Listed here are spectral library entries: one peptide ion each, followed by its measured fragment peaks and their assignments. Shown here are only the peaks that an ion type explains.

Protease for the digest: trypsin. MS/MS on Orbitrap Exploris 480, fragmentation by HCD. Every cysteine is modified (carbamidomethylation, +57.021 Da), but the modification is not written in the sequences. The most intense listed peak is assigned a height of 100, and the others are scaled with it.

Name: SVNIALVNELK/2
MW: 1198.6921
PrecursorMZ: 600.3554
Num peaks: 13
102.05 11 imm. E
129.10 12 y1-H2O+
147.11 10 y1+
159.11 82 a2+
187.11 41 b2+
301.15 49 b3+
414.24 9 b4+
503.29 15 y4+
602.35 18 y5+
715.44 30 y6+
786.47 100 y7+
899.55 19 y8+
1013.60 41 y9+
Assignment confidence: firm, 99%

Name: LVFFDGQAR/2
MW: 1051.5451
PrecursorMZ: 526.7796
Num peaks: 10
101.07 5 imm. Q
120.08 100 imm. F
175.12 6 y1+
185.16 32 a2+
213.16 15 b2+
431.23 9 y4+
546.26 12 y5+
693.33 15 y6+
840.40 37 y7+
939.47 3 y8+
Assignment confidence: firm, 99%

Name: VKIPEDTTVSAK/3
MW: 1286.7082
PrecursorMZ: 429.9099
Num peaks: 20
102.05 26 imm. E
129.10 100 y1-H2O+
130.09 21 y1-NH3+
147.11 32 y1+
200.14 6 y2-H2O+
201.12 11 y2-NH3+
218.15 12 y2+
228.17 23 b2+
305.18 40 y3+
323.24 6 b3-H2O+
341.25 15 b3+
342.13 12 internal PED
404.25 33 y4+
465.23 6 y9-H2O++
505.30 35 y5+
606.34 12 y6+
682.38 6 b6+
721.37 15 y7+
929.45 6 y9-H2O+
947.46 12 y9+
Assignment confidence: firm, 99%